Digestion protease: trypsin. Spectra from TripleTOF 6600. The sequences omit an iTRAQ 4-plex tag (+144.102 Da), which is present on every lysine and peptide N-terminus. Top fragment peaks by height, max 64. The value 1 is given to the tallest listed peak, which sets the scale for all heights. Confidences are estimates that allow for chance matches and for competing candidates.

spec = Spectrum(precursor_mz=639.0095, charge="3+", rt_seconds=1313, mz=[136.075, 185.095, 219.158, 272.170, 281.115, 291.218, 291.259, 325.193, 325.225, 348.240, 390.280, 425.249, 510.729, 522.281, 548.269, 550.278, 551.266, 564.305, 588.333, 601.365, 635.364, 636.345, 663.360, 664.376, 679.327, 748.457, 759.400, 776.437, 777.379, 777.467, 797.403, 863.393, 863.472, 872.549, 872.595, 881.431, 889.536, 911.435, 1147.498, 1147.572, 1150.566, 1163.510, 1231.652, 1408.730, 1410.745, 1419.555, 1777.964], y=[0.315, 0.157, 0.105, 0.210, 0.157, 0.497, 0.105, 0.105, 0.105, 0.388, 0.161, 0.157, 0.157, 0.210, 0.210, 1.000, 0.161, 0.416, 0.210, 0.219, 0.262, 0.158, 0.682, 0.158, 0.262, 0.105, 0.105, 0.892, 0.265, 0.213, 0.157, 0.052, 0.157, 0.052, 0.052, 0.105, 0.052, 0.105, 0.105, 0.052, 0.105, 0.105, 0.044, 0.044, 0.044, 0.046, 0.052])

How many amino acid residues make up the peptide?
15 residues.

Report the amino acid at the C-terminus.
Lysine, i.e. K.

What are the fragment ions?
y1+ 291.218; y2+ 348.240; y4+ 564.305; y5+ 679.327; y7+ 863.393; b4+ 550.278; b5+ 663.360; b6+ 776.437; b7+ 889.536; b6-NH3+ 759.400; a4+ 522.281; a5+ 635.364; a6+ 748.457; SP internal 185.095; Imm-Y 136.075

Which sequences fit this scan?
1) YAGNLIIYSPDSEGK (confidence 99%)

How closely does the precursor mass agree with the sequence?
Calculated m/z: 639.0066; error: +4.6 ppm.

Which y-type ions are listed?
y1, y2, y4, y5 and y7.